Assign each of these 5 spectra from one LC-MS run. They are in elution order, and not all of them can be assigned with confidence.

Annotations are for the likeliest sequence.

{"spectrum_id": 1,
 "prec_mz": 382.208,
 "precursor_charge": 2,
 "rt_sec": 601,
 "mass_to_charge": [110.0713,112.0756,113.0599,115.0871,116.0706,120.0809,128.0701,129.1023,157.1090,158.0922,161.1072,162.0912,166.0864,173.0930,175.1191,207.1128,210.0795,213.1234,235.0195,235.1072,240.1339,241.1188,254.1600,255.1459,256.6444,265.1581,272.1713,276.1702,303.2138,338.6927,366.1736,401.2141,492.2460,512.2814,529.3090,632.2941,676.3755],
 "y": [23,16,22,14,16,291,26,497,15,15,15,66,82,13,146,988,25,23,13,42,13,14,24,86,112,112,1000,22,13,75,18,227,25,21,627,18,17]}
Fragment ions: no assignments
Candidates: none found

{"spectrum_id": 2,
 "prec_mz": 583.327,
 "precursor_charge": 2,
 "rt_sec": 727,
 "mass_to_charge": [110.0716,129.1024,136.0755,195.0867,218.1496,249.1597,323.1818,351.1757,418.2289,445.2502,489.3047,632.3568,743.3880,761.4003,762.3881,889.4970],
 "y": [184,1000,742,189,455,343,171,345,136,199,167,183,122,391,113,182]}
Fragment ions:
ion	m/z
y2 +AK	218.1496
y4 +AE	418.2289
y6 +TI	632.3568
y7 +E	761.4003
y8 +K	889.4970
y8++	445.2502
y1-H2O	129.1024
y7-H2O	743.3880
a2	249.1597
immonium Y	136.0755
Candidates:
1. LYKETIAEAK 0.95
PTMs: none | Backbone bonds with an ion: 5 of 9

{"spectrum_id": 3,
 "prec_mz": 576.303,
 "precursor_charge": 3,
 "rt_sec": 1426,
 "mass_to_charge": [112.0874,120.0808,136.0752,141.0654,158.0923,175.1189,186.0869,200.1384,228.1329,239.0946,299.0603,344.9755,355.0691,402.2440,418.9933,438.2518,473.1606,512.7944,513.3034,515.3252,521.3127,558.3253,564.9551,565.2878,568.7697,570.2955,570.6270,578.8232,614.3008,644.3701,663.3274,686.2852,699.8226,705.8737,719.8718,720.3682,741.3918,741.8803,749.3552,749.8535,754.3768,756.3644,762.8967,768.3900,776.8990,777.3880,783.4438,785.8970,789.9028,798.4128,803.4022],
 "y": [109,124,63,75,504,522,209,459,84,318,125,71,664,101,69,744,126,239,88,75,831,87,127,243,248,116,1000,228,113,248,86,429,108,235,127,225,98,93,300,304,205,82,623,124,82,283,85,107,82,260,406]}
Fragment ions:
ion	m/z
y1 +R	175.1189
y3 +LN	402.2440
y4 +I	515.3252
y5 +E	644.3701
y8++ +QIR	521.3127
y9++ +D	578.8232
b2 +NA	186.0869
b6	686.2852
b11++	663.3274
b12++ +L	719.8718
b13++ +N	776.8990
y6-NH3	783.4438
y8-NH3++	512.7944
y11-NH3++	705.8737
y12-NH3++	762.8967
y13-NH3++	798.4128
b13-NH3++	768.3900
a2	158.0923
precursor-H2O+++	570.2955
precursor-NH3+++	570.6270
int(LN-CO)	200.1384
int(LN)	228.1329
immonium R-NH3	112.0874
Candidates:
1. NANDRDQIREILNR 0.98
PTMs: none | Backbone bonds with an ion: 8 of 13

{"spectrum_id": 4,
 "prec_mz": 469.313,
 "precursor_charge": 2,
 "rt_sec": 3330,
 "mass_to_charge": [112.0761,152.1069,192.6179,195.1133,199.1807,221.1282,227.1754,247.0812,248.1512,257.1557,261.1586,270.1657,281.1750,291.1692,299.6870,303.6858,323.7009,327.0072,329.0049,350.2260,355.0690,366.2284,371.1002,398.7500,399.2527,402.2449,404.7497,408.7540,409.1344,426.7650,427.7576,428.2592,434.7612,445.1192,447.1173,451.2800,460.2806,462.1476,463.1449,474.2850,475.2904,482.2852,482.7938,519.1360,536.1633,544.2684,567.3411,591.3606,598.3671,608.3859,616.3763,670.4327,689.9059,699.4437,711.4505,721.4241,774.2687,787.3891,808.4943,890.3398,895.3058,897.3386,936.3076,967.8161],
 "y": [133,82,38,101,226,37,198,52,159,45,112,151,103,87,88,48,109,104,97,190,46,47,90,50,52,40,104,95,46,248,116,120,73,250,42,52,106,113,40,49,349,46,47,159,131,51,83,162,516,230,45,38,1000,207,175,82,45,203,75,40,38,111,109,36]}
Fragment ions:
ion	m/z
y3 +NLR	402.2449
y5 +PV	598.3671
y5++	299.6870
y6 +I	711.4505
b2 +LL	227.1754
a2	199.1807
Candidates:
1. LLIPVNLR 0.30
2. none of these 0.70

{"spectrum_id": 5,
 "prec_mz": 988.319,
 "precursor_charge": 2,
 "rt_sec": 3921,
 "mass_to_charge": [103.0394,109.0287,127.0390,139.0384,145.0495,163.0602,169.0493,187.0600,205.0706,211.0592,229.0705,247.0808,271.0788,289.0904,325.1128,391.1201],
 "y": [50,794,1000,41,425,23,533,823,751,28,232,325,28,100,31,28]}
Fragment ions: no assignments
Candidates: none found

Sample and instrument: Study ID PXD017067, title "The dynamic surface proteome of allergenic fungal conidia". The peptides result from digestion with trypsin. Tandem mass spectra were obtained on Q Exactive.